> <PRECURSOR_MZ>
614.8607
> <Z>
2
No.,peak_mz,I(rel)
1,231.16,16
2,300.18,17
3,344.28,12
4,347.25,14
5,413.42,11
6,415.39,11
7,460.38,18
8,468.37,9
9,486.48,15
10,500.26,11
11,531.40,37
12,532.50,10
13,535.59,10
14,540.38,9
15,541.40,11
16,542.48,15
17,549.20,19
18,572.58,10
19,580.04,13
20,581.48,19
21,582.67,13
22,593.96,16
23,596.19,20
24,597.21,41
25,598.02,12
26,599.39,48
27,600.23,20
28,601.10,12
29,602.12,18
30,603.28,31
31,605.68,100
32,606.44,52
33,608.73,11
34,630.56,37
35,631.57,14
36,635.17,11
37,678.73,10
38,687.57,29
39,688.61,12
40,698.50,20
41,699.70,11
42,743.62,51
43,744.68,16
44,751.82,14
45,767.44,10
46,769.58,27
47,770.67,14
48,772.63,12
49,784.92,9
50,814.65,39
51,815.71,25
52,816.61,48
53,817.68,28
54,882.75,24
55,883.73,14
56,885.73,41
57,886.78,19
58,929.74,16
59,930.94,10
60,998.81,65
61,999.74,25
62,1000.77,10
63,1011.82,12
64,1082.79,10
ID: TELAALVALEAK
Confidence: 99%
Alternative assignments: -
Modifications: none
Formula: C55H97N13O18
Monoisotopic mass: 1227.7075 Da
Mass error: -0.5 ppm
Bond coverage: 10 of 11
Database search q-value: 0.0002
Neutral mass: 1227.707 Da
Peak annotations: 231.16 b2, 344.28 b3, 347.25 y3, 415.39 b4, 460.38 y4, 468.37 b5-H2O, 486.48 b5, 531.40 y5, 532.50 y5 isotope, 581.48 b6-H2O, 599.39 b6, 600.23 b6 isotope, 605.68 precursor-H2O++, 630.56 y6, 631.57 y6 isotope, 698.50 b7, 699.70 b7 isotope, 743.62 y7, 744.68 y7 isotope, 769.58 b8, 770.67 b8 isotope, 814.65 y8, 815.71 y8 isotope, 882.75 b9, 883.73 b9 isotope, 885.73 y9, 886.78 y9 isotope, 998.81 y10, 999.74 y10 isotope, 1011.82 b10, 1082.79 b11

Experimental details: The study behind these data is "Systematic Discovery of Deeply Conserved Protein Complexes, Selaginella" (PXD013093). The specimen is from Selaginella moellendorffii. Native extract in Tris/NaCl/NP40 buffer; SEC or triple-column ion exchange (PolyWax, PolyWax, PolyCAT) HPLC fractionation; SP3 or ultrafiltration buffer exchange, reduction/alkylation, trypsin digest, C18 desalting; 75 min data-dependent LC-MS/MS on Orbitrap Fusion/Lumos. Conditions of this sample: run type: fraction series; material: green tissue; extract: native protein extract, size exclusion chromatography; fraction: SEC fraction 12. Digest: trypsin. These spectra were measured on Orbitrap Fusion Lumos. The fragment scans are low resolution (about ±0.5 m/z).